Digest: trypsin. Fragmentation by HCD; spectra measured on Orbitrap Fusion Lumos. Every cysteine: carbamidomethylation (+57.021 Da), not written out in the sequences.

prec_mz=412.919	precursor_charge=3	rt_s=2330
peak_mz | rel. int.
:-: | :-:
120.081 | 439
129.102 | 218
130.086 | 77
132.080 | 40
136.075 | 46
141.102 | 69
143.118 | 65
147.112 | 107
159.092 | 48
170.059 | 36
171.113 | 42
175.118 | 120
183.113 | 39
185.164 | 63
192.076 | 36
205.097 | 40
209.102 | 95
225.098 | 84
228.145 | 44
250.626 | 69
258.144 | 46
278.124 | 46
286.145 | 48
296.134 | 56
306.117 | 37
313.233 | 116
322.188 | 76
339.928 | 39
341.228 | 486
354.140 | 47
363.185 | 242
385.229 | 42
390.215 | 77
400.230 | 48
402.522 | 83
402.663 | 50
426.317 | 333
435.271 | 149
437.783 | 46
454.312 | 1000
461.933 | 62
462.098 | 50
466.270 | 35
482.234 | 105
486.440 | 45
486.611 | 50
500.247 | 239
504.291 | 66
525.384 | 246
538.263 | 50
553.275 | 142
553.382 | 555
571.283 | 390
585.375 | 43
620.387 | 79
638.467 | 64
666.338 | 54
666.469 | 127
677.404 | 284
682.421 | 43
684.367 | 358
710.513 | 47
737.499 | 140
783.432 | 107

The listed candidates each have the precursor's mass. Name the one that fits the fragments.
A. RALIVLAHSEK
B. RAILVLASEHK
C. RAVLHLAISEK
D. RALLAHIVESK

Answer A: RALIVLAHSEK. Matched b and y ions: 15 for A, 13 for B, 4 for C and 7 for D.

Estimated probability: 0.99
Annotation:
y1: 147.112
y3: 363.185
y4: 500.247
y4^2: 250.626
y5: 571.283
y5^2: 286.145
y6: 684.367
y7: 783.432
b2: 228.145
b3: 341.228
b4: 454.312
b5: 553.382
b6: 666.469
b7: 737.499
b8^2: 437.783
y1-18: 129.102
y1-17: 130.086
y2-18: 258.144
y4-18: 482.234
y5-18: 553.275
a3: 313.233
a4: 426.317
a5: 525.384
a6: 638.467
int AH: 209.102
int HS: 225.098
int AHS-18: 278.124
int AHS: 296.134
int LAH: 322.188
int HSE: 354.140